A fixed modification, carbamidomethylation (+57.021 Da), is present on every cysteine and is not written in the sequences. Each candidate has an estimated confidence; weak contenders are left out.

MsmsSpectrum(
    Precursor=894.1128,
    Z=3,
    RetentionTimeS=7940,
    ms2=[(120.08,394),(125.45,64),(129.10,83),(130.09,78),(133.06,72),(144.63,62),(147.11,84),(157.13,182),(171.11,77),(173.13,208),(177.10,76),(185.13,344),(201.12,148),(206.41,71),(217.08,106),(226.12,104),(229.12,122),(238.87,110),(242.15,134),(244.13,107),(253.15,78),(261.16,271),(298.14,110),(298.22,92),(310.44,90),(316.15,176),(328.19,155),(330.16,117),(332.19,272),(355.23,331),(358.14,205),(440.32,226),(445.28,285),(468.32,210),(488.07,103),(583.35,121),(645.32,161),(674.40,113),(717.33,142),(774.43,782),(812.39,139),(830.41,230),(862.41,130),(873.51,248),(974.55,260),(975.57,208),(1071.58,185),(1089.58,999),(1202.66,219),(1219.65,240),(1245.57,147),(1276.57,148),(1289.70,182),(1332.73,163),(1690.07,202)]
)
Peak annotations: 147.11 (y1), 261.16 (y2), 332.19 (y3), 445.28 (y4), 774.43 (y7), 873.51 (y8), 974.55 (y9), 1089.58 (y10), 1202.66 (y11), 1289.70 (y12), 185.13 (b2), 298.22 (b3), 355.23 (b4), 468.32 (b5), 583.35 (b6), 830.41 (b8), 129.10 (y1-H2O), 130.09 (y1-NH3), 244.13 (y2-NH3), 328.19 (y6-H2O 2+), 1071.58 (y10-H2O), 812.39 (b8-H2O), 157.13 (a2), 440.32 (a5), 171.11 (LG internal), 173.13 (SL-CO internal), 201.12 (SL internal), 217.08 (DT internal), 229.12 (ID internal), 298.14 (IDS-H2O internal), 316.15 (IDS internal), 330.16 (LDT internal), 358.14 (PME internal), 120.08 (immonium F)
Proposed sequence: ALLGIDSCPMEGFSLDTVTDILANK
Match probability: 0.99
Modifications: only the fixed ones; Theoretical neutral mass: 2679.3136 Da; Mass error: +1.1 ppm; From protein: Putative NAD(P)H nitroreductase SAV2523 (SAV2523, Q99RB2); Species: Staphylococcus aureus; Termini: one end was not made by the enzyme; Order not fixed by the main ion series: A1-L2, S7-C8, P9-F13, T19-I21

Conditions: Species sampled: Staphylococcus aureus. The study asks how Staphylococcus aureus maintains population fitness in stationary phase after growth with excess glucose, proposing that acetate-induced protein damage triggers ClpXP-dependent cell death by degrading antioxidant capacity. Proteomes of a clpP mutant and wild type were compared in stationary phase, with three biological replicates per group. Proteins were cut into peptides with trypsin. What were the spectra measured on? Orbitrap Fusion Lumos.